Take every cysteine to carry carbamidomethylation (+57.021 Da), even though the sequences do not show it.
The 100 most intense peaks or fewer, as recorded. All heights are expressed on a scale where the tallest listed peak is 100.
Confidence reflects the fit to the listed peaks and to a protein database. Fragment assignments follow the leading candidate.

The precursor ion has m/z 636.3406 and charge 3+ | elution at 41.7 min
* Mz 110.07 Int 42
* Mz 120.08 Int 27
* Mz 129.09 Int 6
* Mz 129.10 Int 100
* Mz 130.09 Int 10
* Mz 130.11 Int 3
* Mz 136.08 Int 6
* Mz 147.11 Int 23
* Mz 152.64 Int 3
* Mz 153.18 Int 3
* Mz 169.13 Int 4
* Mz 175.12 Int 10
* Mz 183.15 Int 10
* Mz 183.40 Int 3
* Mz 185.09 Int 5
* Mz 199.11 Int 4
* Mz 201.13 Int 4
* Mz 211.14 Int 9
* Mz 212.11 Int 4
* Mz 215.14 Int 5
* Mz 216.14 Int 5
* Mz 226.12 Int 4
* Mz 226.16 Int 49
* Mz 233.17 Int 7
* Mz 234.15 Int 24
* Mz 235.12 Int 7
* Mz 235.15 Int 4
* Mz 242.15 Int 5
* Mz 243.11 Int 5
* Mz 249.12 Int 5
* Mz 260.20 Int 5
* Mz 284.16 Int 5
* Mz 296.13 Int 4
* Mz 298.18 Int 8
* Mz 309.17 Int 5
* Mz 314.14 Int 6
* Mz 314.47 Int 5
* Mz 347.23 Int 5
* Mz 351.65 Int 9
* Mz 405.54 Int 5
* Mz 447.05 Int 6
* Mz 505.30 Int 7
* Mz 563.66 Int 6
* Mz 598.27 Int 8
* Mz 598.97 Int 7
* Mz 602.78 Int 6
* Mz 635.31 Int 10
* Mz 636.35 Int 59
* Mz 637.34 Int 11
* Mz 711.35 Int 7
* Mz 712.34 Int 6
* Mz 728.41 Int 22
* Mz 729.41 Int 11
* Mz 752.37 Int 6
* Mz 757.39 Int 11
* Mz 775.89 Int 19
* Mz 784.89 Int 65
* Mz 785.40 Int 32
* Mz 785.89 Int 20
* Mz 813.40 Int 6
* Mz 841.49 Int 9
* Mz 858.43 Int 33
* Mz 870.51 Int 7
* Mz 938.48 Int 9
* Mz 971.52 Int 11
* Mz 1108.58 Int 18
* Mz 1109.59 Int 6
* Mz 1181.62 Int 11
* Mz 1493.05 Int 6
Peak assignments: 110.07 -> immonium H, 120.08 -> immonium F, 129.10 -> y1-H2O, 130.09 -> y1-NH3, 130.11 -> y1-H2O isotope, 147.11 -> y1, 183.15 -> a2, 201.13 -> int. SL, 211.14 -> b2, 215.14 -> int. LT, 216.14 -> y2-H2O, 226.16 -> int. PK, 234.15 -> y2, 235.15 -> y2 isotope, 249.12 -> int. TF, 347.23 -> y3, 505.30 -> y5, 598.27 -> int. PDTFH, 711.35 -> int. PDTFHL, 757.39 -> y7, 775.89 -> y14-H2O++, 784.89 -> y14++, 785.40 -> y14++ isotope, 785.89 -> y14++ 2nd isotope, 858.43 -> y8, 971.52 -> y9, 1108.58 -> y10, 1109.59 -> y10 isotope
What it could be:
  IPKPDTFHLTHDASLSK (prob. 99%)
Molecular formula: C86H135N23O26
Bonds covered: 10 of 16
Protein match: Leucine-rich repeat-containing protein 36 (LRRC36, Q1X8D7)
Measured neutral mass: 1906.000 Da
Stretches of unproven order: I1-P2, P4-F7, H11-D12, A13-S14

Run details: Taxonomy: Homo sapiens. The data were collected using HCD fragmentation.